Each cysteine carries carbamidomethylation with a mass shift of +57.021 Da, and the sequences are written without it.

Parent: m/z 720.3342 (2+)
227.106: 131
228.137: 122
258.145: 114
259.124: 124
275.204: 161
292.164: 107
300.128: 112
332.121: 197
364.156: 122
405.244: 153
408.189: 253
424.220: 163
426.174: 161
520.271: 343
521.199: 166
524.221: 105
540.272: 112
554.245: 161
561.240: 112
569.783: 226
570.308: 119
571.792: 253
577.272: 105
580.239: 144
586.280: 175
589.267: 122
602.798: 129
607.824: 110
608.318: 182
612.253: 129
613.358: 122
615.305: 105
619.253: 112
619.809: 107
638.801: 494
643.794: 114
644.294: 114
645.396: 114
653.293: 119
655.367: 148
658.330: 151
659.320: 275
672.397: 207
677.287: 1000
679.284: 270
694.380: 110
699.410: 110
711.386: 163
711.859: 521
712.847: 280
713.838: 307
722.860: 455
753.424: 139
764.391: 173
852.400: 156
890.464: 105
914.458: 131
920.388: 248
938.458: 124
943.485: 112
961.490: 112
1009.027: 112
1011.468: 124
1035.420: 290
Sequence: YKLDGWPGDTCK [0.99]
Formula: C64H94N16O20S
Bond coverage: 7 of 11
Residues whose order the peaks leave open: G5-W6, G8-D9, T10-K12
Identified fragments:
b2 292.164
b3 405.244
y3 408.189
b4 520.271
y5 580.239
y11++ 638.801
y6 677.287
y8 920.388
y9 1035.420

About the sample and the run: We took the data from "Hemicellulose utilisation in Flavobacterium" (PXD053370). The origin of the sample is Flavobacterium sp. F52. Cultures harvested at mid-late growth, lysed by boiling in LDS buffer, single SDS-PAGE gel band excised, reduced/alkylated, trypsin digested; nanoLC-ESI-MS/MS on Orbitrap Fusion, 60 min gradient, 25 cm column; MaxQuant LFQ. Recorded for this sample: strain: DSM2064 (UW101); material: whole cells; medium: minimal A medium with xyloglucan. Cleaved with trypsin. MS used: Orbitrap Fusion.